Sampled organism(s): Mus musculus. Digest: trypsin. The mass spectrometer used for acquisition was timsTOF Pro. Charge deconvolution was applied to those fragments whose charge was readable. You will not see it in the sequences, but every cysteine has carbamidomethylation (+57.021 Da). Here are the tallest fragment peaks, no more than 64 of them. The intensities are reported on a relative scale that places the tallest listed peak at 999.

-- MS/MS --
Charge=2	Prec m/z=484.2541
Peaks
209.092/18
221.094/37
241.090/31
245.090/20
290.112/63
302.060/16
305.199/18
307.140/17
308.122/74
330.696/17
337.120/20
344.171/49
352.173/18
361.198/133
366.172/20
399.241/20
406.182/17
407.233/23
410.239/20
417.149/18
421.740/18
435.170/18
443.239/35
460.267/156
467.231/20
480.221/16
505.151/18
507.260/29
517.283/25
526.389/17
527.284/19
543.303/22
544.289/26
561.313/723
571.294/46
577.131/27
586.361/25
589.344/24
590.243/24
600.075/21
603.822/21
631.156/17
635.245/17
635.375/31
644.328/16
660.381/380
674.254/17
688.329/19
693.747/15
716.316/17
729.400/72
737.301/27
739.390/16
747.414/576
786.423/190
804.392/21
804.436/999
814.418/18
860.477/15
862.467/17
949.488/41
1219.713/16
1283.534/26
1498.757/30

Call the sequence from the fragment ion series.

Precursor at m/z 484.2541 and 2+, hence neutral mass 966.494 Da.

y-ion series, C-terminus onward, starting at 19.018 (water plus a proton):
y2 361.198: +342.180 = a gap consistent with R + W
y3 460.267: +99.069 = V
y4 561.313: +101.046 = T
y5 660.381: +99.068 = V
y6 747.414: +87.033 = S
y7 804.436: +57.022 = G
Subtracting the last y ion from MH+: 163.06 = Y

b series | from N-terminus | start H+ (1.007):
b2 221.094: +220.087 = a gap consistent with G + Y
b3 308.122: +87.028 = S

These singly charged ions give only part of the sequence: YGSVTV[342.180].

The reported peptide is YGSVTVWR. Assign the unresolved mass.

Gap 342.180 -> WR (342.180)
Total: 966.492 Da calculated, 966.494 Da from the precursor.

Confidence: 0.99
What each peak is: y2 (361.198) | y3 (460.267) | y4 (561.313) | y5 (660.381) | y5^2 (330.696) | y6 (747.414) | y7 (804.436) | b2 (221.094) | b3 (308.122) | y2-17 (344.171) | y3-17 (443.239) | y4-18 (543.303) | y4-17 (544.289) | y6-18 (729.400) | y7-18 (786.423) | b3-18 (290.112)